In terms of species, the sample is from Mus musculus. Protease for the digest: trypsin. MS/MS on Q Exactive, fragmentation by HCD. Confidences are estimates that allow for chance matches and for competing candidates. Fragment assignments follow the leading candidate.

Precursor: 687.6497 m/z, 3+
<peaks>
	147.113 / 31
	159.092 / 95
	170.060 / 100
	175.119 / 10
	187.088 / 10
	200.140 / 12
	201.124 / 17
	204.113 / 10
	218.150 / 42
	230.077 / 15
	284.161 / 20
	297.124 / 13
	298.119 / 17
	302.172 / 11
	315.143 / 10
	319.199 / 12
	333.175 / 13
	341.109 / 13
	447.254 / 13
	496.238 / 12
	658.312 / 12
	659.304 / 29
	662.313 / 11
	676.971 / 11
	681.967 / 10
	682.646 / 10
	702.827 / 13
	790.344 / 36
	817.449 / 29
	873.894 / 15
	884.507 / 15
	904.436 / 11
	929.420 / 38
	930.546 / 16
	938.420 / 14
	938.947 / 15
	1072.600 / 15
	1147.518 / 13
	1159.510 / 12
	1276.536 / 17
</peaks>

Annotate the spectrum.
147.11 y1, 159.09 imm W, 200.14 y2-H2O, 201.12 y2-NH3, 218.15 y2, 230.08 int. DN, 298.12 b2-NH3, 315.14 b2, 333.18 y3, 496.24 y4, 659.30 y5, 681.97 parent-NH3(3+), 702.83 y11(2+), 790.34 y6, 873.89 y14(2+), 929.42 y15-NH3(2+), 1276.54 y10

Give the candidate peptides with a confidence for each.
WQDNIKEEDIMYYDAK [firm]
Probable second peptide in the scan: TSLAALEQIQTAK, charge 2, m/z 687.39; its peaks: 302.17 b3, 319.20 y3, 447.25 y4, 1072.60 y10